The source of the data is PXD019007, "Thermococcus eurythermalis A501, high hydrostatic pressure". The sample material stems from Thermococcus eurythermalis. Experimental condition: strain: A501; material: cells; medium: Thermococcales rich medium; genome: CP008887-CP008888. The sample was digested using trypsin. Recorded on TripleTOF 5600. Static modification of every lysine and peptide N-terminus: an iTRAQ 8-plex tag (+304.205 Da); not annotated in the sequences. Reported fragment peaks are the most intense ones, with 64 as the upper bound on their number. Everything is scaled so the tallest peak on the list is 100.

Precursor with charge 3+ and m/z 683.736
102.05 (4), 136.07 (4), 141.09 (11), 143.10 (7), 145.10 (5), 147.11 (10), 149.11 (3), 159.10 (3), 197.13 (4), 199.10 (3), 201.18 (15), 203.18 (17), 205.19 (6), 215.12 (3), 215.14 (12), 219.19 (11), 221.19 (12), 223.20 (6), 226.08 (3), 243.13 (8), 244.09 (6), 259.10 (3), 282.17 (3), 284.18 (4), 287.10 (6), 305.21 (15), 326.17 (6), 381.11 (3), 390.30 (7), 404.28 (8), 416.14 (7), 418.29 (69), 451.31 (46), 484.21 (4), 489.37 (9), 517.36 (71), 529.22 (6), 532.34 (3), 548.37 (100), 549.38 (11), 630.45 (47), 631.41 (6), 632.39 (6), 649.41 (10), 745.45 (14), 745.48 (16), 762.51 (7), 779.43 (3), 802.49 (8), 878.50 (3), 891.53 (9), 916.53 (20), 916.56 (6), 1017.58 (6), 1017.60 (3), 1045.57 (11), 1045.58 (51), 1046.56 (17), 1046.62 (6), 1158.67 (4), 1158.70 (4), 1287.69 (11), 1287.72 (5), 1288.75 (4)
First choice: LVLDGNEIEITPK
Confidence: 0.99
Other contenders: n/a
Modified residues: only the fixed ones
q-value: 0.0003
Order not shown by the fragments: none
Fragment matches: imm(E) = 102.05 | IT-H2O internal = 197.13 | IT internal = 215.14 | NE-H2O internal = 226.08 | EI internal = 243.13 | NE internal = 244.09 | DGN internal = 287.10 | a1 = 390.30 | DGNE internal = 416.14 | b1 = 418.29 | y1 = 451.31 | a2 = 489.37 | b2 = 517.36 | y2 = 548.37 | b3 = 630.45 | y3-H2O = 631.41 | y3-NH3 = 632.39 | y3 = 649.41 | b4 = 745.48 | y4 = 762.51 | b5 = 802.49 | y5 = 891.53 | b6 = 916.53 | a7 = 1017.58 | b7 = 1045.58 | b8 = 1158.67 | b9 = 1287.72